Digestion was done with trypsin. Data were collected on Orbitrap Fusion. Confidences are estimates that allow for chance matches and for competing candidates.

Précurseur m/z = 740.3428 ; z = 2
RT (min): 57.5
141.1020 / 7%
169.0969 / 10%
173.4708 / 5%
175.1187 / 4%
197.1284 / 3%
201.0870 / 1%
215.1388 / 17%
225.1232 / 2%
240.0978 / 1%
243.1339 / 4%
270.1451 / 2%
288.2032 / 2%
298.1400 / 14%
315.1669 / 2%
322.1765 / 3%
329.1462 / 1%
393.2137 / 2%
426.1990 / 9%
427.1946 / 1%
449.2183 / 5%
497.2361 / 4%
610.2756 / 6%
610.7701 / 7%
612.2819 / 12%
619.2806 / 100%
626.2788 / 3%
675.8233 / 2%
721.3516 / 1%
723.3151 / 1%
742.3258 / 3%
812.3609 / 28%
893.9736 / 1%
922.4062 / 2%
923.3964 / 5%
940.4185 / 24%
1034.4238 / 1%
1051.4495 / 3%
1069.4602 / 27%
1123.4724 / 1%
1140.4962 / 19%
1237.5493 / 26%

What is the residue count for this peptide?
A total of 12 residues.

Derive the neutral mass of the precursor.
1478.671 Da, where the mass equals 2 times (m/z − 1.00728).

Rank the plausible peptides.
ELPAEQAEYC[Carboxymethyl]IR
How sure: 99%
Alternatives: n/a

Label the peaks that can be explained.
| m/z | ion |
|---|---|
| 175.1187 | y1 |
| 288.2032 | y2 |
| 449.2183 | y3 |
| 612.2819 | y4 |
| 812.3609 | y6 |
| 940.4185 | y7 |
| 1069.4602 | y8 |
| 1140.4962 | y9 |
| 1237.5493 | y10 |
| 619.2806 | y10++ |
| 675.8233 | y11++ |
| 243.1339 | b2 |
| 723.3151 | y5-H2O |
| 922.4062 | y7-H2O |
| 923.3964 | y7-NH3 |
| 1051.4495 | y8-H2O |
| 1123.4724 | y9-NH3 |
| 610.2756 | y10-H2O++ |
| 610.7701 | y10-NH3++ |
| 225.1232 | b2-H2O |
| 322.1765 | b3-H2O |
| 393.2137 | b4-H2O |
| 721.3516 | b7-H2O |
| 215.1388 | a2 |
| 141.1020 | internal-PA-CO |
| 169.0969 | internal-PA |
| 201.0870 | internal-AE |
| 298.1400 | internal-PAE |
| 329.1462 | internal-AEQ |
| 426.1990 | internal-PAEQ |
| 497.2361 | internal-PAEQA |
| 626.2788 | internal-PAEQAE |

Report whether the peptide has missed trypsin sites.
No, none.